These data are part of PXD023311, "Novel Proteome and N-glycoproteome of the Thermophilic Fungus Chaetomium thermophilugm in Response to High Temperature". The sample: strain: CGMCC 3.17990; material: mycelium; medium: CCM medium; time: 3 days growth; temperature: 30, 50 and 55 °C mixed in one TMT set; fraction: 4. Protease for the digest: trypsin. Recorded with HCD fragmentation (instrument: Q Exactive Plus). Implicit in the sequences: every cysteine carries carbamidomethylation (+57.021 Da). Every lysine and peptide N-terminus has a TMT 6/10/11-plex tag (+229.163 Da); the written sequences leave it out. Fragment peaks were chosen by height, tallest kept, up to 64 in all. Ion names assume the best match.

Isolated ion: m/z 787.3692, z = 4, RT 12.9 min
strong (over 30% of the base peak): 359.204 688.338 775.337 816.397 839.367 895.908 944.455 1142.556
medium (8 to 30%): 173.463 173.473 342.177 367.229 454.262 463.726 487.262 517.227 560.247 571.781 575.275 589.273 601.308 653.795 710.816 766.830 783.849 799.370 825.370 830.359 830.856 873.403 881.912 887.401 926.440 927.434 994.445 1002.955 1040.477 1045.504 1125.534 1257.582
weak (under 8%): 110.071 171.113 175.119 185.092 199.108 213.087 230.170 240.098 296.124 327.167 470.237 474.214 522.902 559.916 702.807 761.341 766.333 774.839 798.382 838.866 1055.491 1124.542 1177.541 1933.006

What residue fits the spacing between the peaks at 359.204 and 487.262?
Gap of 128.058 observed, consistent with residue mass 128.059 for glutamine (Q).

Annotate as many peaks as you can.
175.119,y1
359.204,y3
487.262,y4
601.308,y5
688.338,y6
816.397,y7
944.455,y8
1045.504,y9
1142.556,y10
571.781,y10++
1257.582,y11
367.229,b1
454.262,b2
798.382,b5
926.440,b6
463.726,b6++
1040.477,b7
1177.541,b8
589.273,b8++
653.795,b9++
710.816,b10++
474.214,b10+++
775.337,b11++
517.227,b11+++
839.367,b12++
559.916,b12+++
895.908,b13++
1002.955,b15++
887.401,b21+++
342.177,y3-NH3
470.237,y4-NH3
799.370,y7-NH3
927.434,y8-NH3
1124.542,y10-H2O
1125.534,y10-NH3
766.333,b11-H2O++
766.830,b11-NH3++
830.359,b12-H2O++
830.856,b12-NH3++
994.445,b15-NH3++
171.113,internal PT-CO
185.092,internal SP
199.108,internal PT
213.087,internal DP
327.167,internal PTQ
110.071,imm H
230.170,whole tag
560.247,b12+++ iso1

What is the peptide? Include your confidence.
HSPCSQNHENEQLVDPTQQSNQPSR (confidence 99%)